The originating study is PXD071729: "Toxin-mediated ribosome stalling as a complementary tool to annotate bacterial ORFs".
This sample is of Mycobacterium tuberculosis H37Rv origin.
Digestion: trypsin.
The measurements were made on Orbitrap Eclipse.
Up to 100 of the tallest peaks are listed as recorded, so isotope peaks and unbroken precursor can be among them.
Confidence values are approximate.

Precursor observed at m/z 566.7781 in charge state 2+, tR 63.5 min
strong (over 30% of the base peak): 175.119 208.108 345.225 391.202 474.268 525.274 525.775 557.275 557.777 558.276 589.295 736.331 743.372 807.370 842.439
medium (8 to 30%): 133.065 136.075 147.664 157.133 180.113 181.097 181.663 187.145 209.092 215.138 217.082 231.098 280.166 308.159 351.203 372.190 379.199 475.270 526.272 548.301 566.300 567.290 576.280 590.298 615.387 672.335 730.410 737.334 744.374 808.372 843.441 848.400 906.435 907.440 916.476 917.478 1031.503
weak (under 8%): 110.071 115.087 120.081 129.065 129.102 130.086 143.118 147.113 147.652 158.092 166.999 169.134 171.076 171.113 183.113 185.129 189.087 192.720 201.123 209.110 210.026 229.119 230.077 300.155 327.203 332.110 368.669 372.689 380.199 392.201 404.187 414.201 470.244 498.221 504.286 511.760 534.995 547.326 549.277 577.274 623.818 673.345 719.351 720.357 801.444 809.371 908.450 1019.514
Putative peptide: TDDADLDLVR
Assignment confidence: fairly high, 90%
Modified residues: none
Molecular formula: C46H77N13O20
Theoretical neutral mass: 1131.5408 Da
Cleavages seen: 6 of 9
From protein: Uncharacterized protein Rv0034 (Rv0034, P9WM93)
Peaks accounted for: y1-NH3 = 158.092, y1 = 175.119, a2 = 189.087, b2 = 217.082, b3 = 332.110, y5 = 615.387, y6 = 730.410, y7 = 801.444, y8 = 916.476, y8+i = 917.478, y9 = 1031.503